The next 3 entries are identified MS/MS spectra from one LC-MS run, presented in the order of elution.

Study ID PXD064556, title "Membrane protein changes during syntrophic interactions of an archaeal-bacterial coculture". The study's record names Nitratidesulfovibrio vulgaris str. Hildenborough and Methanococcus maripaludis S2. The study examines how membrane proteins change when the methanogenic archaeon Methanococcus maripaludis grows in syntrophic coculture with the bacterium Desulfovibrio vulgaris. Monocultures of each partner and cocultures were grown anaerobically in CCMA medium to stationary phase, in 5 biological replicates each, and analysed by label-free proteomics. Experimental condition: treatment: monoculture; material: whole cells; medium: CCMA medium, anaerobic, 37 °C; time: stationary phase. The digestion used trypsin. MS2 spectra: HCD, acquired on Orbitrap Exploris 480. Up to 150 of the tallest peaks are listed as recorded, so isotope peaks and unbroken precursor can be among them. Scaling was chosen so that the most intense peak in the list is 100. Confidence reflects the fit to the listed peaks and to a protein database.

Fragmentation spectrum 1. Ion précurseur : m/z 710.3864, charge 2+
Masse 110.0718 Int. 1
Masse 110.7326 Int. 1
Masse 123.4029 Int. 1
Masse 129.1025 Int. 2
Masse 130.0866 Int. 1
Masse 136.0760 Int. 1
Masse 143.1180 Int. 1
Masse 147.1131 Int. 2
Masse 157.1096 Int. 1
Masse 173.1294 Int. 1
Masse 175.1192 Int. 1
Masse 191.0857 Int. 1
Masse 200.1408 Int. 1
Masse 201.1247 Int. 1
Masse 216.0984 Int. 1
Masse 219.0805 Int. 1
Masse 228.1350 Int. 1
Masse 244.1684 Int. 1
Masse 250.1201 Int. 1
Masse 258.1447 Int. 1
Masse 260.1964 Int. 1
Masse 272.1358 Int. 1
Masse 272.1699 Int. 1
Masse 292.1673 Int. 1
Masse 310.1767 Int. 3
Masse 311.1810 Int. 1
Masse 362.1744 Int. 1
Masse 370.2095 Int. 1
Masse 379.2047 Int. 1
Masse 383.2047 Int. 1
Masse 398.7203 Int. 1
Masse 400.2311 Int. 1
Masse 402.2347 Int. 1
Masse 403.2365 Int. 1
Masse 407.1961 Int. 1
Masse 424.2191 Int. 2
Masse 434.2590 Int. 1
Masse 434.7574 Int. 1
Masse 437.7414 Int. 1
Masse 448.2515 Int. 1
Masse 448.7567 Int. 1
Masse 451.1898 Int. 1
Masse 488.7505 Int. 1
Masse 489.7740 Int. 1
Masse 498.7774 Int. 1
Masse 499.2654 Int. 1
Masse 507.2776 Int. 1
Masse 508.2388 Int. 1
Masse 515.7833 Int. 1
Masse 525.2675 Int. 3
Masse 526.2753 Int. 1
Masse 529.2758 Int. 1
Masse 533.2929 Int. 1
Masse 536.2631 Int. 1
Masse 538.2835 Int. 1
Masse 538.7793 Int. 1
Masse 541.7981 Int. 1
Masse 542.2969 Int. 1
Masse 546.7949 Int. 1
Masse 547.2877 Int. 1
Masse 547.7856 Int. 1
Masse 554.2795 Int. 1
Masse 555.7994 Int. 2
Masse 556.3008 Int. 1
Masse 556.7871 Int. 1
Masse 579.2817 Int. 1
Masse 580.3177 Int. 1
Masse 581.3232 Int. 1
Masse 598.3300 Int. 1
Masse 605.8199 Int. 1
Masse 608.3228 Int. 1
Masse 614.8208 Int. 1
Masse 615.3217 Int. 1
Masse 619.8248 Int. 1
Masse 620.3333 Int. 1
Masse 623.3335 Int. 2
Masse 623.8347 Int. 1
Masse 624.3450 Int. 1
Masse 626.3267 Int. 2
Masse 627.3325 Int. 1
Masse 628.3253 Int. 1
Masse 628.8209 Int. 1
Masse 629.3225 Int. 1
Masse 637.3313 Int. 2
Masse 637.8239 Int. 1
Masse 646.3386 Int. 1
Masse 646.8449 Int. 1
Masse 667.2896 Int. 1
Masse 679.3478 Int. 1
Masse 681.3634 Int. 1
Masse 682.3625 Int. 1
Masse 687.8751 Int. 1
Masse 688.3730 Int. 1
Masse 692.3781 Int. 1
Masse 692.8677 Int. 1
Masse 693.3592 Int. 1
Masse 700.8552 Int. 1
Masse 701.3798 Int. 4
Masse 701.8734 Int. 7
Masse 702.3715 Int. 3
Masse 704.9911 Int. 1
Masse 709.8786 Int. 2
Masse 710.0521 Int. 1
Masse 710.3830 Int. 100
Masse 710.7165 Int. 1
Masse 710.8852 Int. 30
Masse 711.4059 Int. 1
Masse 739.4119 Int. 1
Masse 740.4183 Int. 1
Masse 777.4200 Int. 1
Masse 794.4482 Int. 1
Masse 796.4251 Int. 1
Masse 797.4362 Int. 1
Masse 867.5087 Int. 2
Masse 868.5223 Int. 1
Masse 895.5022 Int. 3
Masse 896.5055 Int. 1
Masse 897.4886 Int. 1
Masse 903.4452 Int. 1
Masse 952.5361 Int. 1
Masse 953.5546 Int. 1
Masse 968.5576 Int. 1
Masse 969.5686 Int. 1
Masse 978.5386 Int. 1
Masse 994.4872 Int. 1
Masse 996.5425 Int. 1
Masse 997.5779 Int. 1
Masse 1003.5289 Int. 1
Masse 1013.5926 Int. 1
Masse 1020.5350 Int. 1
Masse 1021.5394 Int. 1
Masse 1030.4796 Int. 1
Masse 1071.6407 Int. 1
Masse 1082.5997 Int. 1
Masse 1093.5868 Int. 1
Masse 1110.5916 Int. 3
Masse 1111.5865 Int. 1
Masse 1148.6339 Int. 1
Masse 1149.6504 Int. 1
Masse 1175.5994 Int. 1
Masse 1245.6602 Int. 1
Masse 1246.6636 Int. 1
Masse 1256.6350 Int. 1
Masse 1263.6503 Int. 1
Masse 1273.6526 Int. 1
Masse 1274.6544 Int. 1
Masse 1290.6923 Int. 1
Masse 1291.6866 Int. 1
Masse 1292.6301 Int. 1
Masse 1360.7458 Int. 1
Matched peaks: 129.1025 -> y1-18; 130.0866 -> y1-17; 136.0760 -> Imm-Y; 147.1131 -> y1; 173.1294 -> internal-VT-28; 201.1247 -> internal-VT; 216.0984 -> internal-TN; 258.1447 -> internal-GVT; 272.1358 -> b2; 292.1673 -> y2-18; 310.1767 -> y2; 311.1810 -> y2 13C; 370.2095 -> b6^2; 383.2047 -> b3-17; 398.7203 -> b7^2; 400.2311 -> b3; 407.1961 -> y3-17; 424.2191 -> y3; 448.2515 -> b8^2; 448.7567 -> b8^2 13C; 489.7740 -> b9-18^2; 498.7774 -> b9^2; 508.2388 -> y4-17; 525.2675 -> y4; 526.2753 -> y4 13C; 546.7949 -> b10-18^2; 547.2877 -> b10-17^2; 547.7856 -> b10-17^2 13C; 555.7994 -> b10^2; 556.3008 -> b10^2 13C; 598.3300 -> a5; 623.3335 -> y11-18^2; 623.8347 -> y11-18^2 13C; 626.3267 -> b5; 627.3325 -> b5 13C; 628.3253 -> b11-18^2; 628.8209 -> b11-17^2; 629.3225 -> b11-17^2 13C; 637.3313 -> b11^2; 681.3634 -> y6; 682.3625 -> y6 13C; 701.3798 -> precursor-18^2; 701.8734 -> precursor-17^2; 702.3715 -> precursor-17^2 13C; 710.3830 -> precursor^2; 710.8852 -> precursor^2 13C; 739.4119 -> b6; 740.4183 -> b6 13C; 777.4200 -> y7-17; 794.4482 -> y7; 796.4251 -> b7; 867.5087 -> a8; 895.5022 -> b8; 896.5055 -> b8 13C; 968.5576 -> a9; 969.5686 -> a9 13C; 978.5386 -> b9-18; 996.5425 -> b9; 1020.5350 -> y9; 1021.5394 -> y9 13C; 1082.5997 -> a10; 1110.5916 -> b10; 1111.5865 -> b10 13C; 1148.6339 -> y10; 1245.6602 -> y11-18; 1246.6636 -> y11-18 13C; 1256.6350 -> b11-17; 1263.6503 -> y11; 1273.6526 -> b11; 1274.6544 -> b11 13C
Peptide call: RDKPELGVTNYK (prob. 99%)
Modified residues: none; Backbone bonds with an ion: 10 of 11; Protein: CBS domain-containing protein (MMP1359, Q6LXJ1); Location: 306-317; Taxon: Methanococcus maripaludis; Residues whose order the peaks leave open: P4-E5

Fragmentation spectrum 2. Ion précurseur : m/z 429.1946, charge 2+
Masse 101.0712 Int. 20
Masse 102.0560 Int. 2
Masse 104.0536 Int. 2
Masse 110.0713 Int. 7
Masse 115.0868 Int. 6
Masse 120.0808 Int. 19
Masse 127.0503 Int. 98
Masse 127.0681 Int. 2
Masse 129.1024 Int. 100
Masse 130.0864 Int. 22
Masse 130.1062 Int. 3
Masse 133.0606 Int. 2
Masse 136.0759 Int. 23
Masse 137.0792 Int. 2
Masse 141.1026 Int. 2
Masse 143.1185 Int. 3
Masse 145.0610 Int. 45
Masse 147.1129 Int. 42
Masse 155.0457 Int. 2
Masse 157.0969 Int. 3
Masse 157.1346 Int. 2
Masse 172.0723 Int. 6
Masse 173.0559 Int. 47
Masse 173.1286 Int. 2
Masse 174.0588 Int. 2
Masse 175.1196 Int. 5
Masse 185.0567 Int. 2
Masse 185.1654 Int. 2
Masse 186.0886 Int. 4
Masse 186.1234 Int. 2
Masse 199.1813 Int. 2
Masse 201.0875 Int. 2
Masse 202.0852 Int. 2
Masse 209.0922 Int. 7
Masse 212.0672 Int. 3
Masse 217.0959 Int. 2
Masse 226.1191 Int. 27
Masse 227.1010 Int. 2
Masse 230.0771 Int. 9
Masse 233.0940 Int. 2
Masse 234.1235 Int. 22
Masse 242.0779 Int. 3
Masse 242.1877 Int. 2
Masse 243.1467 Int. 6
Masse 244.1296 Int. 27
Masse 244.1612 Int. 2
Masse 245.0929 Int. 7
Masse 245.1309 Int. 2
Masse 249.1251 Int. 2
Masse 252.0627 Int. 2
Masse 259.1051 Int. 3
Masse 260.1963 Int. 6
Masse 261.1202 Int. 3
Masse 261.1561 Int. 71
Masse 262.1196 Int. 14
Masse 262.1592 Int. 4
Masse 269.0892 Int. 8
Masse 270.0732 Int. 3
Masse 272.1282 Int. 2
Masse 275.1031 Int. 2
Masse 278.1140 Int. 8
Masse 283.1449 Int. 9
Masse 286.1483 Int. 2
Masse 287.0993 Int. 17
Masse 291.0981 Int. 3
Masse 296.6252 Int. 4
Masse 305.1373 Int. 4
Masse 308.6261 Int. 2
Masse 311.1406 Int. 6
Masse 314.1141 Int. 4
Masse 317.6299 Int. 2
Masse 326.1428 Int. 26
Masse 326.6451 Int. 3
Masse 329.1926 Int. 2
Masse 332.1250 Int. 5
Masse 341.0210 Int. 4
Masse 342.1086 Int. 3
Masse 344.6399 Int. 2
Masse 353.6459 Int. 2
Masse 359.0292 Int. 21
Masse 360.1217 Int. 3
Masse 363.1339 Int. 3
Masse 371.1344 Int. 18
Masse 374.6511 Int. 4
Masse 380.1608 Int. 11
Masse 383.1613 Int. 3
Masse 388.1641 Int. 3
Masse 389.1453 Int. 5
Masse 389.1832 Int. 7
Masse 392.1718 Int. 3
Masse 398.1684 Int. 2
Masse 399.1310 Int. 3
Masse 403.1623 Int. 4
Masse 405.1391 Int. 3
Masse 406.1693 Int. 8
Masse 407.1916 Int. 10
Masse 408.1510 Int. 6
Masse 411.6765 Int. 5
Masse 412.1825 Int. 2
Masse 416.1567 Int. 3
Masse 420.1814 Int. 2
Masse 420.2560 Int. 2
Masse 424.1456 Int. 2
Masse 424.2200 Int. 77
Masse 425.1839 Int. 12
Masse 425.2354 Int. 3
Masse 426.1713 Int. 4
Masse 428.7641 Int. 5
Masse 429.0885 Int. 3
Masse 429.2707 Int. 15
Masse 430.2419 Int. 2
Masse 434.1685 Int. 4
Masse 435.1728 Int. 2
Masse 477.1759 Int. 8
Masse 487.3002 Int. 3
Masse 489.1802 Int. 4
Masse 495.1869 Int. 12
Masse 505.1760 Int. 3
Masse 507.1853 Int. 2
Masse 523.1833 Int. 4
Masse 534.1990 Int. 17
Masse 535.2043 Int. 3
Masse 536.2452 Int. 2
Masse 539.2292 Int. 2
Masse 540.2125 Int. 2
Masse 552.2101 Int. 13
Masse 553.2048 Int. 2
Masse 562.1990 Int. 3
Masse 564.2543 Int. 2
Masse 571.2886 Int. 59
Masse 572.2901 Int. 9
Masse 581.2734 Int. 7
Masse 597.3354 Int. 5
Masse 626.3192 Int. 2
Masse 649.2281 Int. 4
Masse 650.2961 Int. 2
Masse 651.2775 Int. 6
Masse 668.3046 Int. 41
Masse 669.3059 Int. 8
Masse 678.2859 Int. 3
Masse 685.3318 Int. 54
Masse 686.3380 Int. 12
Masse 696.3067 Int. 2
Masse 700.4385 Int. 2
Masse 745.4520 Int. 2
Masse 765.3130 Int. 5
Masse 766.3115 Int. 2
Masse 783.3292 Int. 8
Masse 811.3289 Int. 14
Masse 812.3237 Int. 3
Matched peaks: 120.0808 -> Imm-F; 129.1024 -> y1-18; 130.0864 -> y1-17; 130.1062 -> y1-18 13C; 136.0759 -> Imm-Y; 137.0792 -> Imm-Y 13C; 145.0610 -> a2; 147.1129 -> y1; 155.0457 -> b2-18; 173.0559 -> b2; 174.0588 -> b2 13C; 230.0771 -> internal-DN; 234.1235 -> internal-NF-28; 243.1467 -> y2-18; 244.1296 -> y2-17; 245.1309 -> y2-17 13C; 259.1051 -> a3; 261.1561 -> y2; 262.1196 -> internal-NF; 262.1592 -> y2 13C; 269.0892 -> b3-18; 270.0732 -> b3-17; 278.1140 -> internal-YN; 283.1449 -> internal-FY-28; 286.1483 -> y4^2; 287.0993 -> b3; 311.1406 -> internal-FY; 392.1718 -> y6-17^2; 407.1916 -> y3-17; 416.1567 -> b4-18; 424.2200 -> y3; 425.1839 -> internal-NFY; 434.1685 -> b4; 435.1728 -> b4 13C; 539.2292 -> internal-NFYN; 540.2125 -> internal-DNFY; 571.2886 -> y4; 572.2901 -> y4 13C; 668.3046 -> y5-17; 669.3059 -> y5-17 13C; 685.3318 -> y5; 686.3380 -> y5 13C; 783.3292 -> y6-17
Peptide call: GDNFYNK (prob. 99%)
Modified residues: none; Backbone bonds with an ion: 5 of 6; Protein: Bifunctional NADP phosphatase/NAD kinase (MMP1489, Q6LX63); Location: 553-559; Taxon: Methanococcus maripaludis; Residues whose order the peaks leave open: G1-D2

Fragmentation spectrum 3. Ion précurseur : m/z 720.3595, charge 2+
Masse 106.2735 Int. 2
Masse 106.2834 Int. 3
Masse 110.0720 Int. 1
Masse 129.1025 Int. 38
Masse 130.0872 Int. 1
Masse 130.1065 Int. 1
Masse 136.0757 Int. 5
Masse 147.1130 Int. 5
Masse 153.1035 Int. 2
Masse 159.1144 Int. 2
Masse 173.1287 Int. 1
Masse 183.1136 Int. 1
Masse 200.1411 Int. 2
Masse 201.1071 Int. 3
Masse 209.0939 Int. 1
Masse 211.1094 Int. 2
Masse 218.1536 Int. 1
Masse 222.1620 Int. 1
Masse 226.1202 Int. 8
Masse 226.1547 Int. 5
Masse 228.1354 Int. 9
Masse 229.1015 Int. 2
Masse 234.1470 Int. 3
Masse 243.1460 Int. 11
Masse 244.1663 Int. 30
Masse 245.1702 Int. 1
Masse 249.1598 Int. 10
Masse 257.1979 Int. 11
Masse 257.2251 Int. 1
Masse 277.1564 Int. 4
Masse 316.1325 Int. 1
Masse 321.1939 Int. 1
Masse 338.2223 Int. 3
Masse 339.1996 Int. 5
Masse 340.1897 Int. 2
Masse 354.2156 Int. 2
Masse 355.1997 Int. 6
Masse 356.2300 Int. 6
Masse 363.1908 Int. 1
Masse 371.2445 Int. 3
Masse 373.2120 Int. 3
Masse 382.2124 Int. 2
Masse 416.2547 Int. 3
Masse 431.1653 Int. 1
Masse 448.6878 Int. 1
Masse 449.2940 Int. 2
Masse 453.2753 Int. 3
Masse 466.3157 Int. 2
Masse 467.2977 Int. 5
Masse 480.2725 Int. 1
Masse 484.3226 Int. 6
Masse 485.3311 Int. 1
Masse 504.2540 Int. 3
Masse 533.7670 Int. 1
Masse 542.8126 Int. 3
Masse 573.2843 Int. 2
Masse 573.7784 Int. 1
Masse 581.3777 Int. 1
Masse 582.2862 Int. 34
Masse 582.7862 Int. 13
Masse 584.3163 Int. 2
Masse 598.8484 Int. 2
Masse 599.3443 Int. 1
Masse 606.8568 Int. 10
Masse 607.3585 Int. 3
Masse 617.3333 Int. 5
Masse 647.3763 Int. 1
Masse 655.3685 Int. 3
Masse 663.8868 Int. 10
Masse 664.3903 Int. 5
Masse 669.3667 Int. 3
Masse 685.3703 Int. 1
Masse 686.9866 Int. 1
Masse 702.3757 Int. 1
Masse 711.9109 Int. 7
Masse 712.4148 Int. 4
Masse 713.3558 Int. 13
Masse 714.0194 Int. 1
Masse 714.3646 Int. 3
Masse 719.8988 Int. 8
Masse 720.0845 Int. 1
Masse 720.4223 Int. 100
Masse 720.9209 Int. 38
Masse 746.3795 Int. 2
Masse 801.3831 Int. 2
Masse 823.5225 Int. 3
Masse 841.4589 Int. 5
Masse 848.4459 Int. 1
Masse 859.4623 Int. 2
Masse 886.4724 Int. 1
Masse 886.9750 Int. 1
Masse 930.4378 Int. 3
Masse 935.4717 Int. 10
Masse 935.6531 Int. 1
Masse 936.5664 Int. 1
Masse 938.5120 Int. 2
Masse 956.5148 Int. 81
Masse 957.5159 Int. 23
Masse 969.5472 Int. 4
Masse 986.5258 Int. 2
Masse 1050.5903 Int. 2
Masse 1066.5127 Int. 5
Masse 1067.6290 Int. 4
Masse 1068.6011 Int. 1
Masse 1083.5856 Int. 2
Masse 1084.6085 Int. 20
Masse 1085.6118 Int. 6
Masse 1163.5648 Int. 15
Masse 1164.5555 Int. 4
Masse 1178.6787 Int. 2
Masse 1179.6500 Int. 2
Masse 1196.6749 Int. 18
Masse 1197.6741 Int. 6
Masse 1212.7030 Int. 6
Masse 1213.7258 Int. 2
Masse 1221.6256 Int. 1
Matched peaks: 129.1025 -> y1-18; 130.0872 -> y1-17; 130.1065 -> y1-18 13C; 136.0757 -> Imm-Y; 147.1130 -> y1; 234.1470 -> y2; 249.1598 -> a2; 277.1564 -> b2; 363.1908 -> y3; 533.7670 -> y9^2; 573.2843 -> y10-18^2; 573.7784 -> y10-17^2; 582.2862 -> y10^2; 582.7862 -> y10^2 13C; 848.4459 -> y7; 935.4717 -> y8; 1066.5127 -> y9; 1163.5648 -> y10
Peptide call: IYPMSDEKIESK (prob. 99%)
Modified residues: none; Backbone bonds with an ion: 7 of 11; Protein: 2-phospho-L-lactate transferase (cofD, Q6M067); Location: 128-139; Taxon: Methanococcus maripaludis; Residues whose order the peaks leave open: I1-Y2, D6-I9
Probably co-isolated: INKKPLELMEPK [z=2] - 228.1354 -> b2; 244.1663 -> y2; 356.2300 -> b3; 373.2120 -> y3; 504.2540 -> y4; 581.3777 -> b5; 617.3333 -> y5; 746.3795 -> y6; 859.4623 -> y7; 956.5148 -> y8; 1067.6290 -> b9; 1084.6085 -> y9; 1196.6749 -> b10; 1212.7030 -> y10